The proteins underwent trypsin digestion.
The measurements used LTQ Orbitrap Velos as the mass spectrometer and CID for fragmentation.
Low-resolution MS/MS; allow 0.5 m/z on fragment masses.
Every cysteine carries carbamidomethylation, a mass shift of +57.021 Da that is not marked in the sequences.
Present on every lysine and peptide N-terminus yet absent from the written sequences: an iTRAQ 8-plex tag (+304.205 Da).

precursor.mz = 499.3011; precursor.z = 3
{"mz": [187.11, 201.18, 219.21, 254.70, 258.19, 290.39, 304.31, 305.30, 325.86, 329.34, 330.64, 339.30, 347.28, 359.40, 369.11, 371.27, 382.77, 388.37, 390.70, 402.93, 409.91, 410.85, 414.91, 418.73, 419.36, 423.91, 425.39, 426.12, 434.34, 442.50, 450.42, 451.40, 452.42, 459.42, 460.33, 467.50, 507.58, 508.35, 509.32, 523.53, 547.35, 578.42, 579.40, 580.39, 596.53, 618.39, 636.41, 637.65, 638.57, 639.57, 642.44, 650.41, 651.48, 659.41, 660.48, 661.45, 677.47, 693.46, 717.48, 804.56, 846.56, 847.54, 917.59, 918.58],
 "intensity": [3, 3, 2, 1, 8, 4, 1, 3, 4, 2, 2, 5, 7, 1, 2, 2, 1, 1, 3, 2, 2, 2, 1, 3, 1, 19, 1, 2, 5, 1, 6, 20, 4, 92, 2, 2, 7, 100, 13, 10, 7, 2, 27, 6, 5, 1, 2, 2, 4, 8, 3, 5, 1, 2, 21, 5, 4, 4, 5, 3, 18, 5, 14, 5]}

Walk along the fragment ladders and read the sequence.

Given a precursor m/z of 499.3011 and a charge of 3+, the neutral mass equals 1494.881 Da.

y series, reading in from the C-terminus, initial value water plus a proton (19.018):
y1 451.40: +432.38 = K(+304.21)
y2 508.35: +56.95 = G
y3 579.40: +71.05 = A
y4 650.41: +71.01 = A
The last y ion falls 845.48 short of MH+, which corresponds to an unresolved gap

The b ladder begins at 1.007 (a proton) and is read from the N-terminus:
b2 547.35: +546.34 = a mass that would fit E + L/I, or N + Q, after taking off the terminal +304.21
b3 660.48: +113.13 = L/I
b4 717.48: +57.00 = G
b5 846.56: +129.08 = E
b6 917.59: +71.03 = A
Subtracting water and the last b ion from MH+: 560.29 = a mass that would fit K(+304.21) + Q

Putting the steps together: [546.34]LGEAAGK. This is not a full sequence. Leu and Ile weigh the same, so both are written L.

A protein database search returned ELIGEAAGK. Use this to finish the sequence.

546.34: (+304.21)-EL, 546.332 by calculation
Whole peptide: calculated 1494.887 Da, measured 1494.881.

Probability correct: 99%
Ion assignments: y4^2 325.86 | y6^2 418.73 | b5^2 423.91 | b6-H2O^2 450.42 | y1 451.40 | y1 M+1 452.42 | b6^2 459.42 | y2 508.35 | y2 M+1 509.32 | b8^2 523.53 | b2 547.35 | y3 579.40 | y3 M+1 580.39 | b3-H2O 642.44 | y4 650.41 | y4 M+1 651.48 | b3 660.48 | b3 M+1 661.45 | b4 717.48 | b5 846.56 | b5 M+1 847.54 | b6 917.59 | b6 M+1 918.58